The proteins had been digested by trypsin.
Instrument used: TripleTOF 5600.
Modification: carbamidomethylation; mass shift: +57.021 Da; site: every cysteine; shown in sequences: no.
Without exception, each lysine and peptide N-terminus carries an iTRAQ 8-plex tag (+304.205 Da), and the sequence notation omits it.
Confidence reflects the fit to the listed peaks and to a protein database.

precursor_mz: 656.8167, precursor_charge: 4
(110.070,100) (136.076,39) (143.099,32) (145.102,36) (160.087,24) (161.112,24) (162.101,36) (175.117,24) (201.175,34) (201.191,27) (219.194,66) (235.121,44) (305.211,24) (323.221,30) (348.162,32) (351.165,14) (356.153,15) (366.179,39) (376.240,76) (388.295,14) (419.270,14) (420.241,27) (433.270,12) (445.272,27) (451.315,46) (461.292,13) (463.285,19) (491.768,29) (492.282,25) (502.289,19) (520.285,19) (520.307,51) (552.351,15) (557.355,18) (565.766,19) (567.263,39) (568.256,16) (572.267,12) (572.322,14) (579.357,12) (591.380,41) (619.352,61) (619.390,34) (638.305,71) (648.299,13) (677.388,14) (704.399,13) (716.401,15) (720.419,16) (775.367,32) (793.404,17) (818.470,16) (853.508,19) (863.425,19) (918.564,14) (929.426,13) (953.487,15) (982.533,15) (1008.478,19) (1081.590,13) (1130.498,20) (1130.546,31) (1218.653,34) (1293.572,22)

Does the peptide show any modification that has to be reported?
Modifications to report: none.

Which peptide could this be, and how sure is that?
ASGVPHEVHIYPGNSHAFMNR, high

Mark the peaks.
m/z 175.12: y_1
m/z 567.26: y_4
m/z 638.31: y_5
m/z 775.37: y_6
m/z 1130.50: y_10
m/z 565.77: y_10^2
m/z 1293.57: y_11
m/z 463.29: b_2
m/z 520.31: b_3
m/z 982.53: b_7
m/z 491.77: b_7^2
m/z 1081.59: b_8
m/z 1218.65: b_9
m/z 445.27: b_2-H2O
m/z 502.29: b_3-H2O
m/z 356.15: int PGNS
m/z 366.18: int HEV
m/z 110.07: immonium H
m/z 136.08: immonium Y
m/z 305.21: cleaved tag

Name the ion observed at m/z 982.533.
It is b_7 at m/z 982.533: the first 7 residues (ASGVPHE), charge 1+.

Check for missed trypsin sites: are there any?
It has none.

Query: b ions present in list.
b2, b3, b7, b8 and b9.